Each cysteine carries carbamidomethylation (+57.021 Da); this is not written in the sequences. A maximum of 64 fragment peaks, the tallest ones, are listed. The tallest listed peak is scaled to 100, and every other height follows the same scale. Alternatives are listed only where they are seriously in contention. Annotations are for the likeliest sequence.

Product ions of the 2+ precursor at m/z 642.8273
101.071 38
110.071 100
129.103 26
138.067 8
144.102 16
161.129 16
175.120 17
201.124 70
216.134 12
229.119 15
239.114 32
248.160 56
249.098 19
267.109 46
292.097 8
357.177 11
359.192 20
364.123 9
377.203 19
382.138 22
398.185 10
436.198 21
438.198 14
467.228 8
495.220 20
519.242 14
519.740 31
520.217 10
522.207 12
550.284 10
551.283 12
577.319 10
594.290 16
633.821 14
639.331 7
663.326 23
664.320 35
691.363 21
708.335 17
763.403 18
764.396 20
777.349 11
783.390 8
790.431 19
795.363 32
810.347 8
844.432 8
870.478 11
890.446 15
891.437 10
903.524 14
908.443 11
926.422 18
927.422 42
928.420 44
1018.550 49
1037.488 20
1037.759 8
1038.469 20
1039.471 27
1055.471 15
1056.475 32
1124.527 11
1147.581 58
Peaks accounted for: nothing assigned
Interpretation: unidentified
Measured neutral mass: 1283.640 Da

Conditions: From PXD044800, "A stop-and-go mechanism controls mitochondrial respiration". The sample under study is from Saccharomyces cerevisiae. Experimental condition: material: mitochondria. Digested with trypsin. Measured on Orbitrap Exploris 480.